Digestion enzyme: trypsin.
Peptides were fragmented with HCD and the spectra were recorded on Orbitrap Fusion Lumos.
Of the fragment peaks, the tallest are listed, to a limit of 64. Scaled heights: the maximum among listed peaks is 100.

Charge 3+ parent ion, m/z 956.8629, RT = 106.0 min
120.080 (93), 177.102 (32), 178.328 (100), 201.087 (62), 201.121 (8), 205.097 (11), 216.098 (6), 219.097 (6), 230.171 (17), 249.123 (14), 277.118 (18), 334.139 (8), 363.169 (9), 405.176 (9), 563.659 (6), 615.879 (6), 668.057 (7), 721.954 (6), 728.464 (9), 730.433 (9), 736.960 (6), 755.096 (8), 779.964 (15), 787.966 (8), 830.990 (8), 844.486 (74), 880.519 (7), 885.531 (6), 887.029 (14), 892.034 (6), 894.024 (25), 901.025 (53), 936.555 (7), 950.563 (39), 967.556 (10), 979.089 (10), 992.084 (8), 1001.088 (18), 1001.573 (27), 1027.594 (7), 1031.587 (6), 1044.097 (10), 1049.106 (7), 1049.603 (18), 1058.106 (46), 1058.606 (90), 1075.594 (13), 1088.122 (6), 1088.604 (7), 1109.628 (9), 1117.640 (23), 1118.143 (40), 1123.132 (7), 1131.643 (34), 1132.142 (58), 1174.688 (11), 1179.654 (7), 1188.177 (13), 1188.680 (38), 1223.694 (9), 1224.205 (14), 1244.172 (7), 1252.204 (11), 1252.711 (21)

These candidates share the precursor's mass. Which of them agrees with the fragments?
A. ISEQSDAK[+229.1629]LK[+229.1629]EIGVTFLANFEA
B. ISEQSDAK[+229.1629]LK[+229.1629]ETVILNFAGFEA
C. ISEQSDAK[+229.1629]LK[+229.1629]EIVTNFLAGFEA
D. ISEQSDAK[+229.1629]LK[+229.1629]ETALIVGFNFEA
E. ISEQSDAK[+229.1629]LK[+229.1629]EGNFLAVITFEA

The answer is C, ISEQSDAK[+229.1629]LK[+229.1629]EIVTNFLAGFEA. b and y ions matched to peaks: 7 for A, 8 for B, 12 for C, 5 for D and 5 for E.

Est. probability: 0.99
Assignments:
219.097 → y2
201.121 → b2
779.964 → b10++
844.486 → b11++
901.025 → b12++
950.563 → b13++
1001.088 → b14++
1058.106 → b15++
1131.643 → b16++
1188.177 → b17++
1223.694 → b18++
1252.204 → b19++
201.087 → y2-H2O
405.176 → y4-H2O
892.034 → b12-H2O++
992.084 → b14-H2O++
1049.106 → b15-H2O++
1049.603 → b15-NH3++
1123.132 → b16-NH3++
1179.654 → b17-NH3++
177.102 → internal GF-CO
205.097 → internal GF
216.098 → internal QS
249.123 → internal FE-CO
277.118 → internal FE
334.139 → internal GFE
363.169 → internal TNF
120.080 → F immonium
230.171 → intact tag
1058.606 → b15++ iso1
1132.142 → b16++ iso1
1224.205 → b18++ iso1
1252.711 → b19++ iso1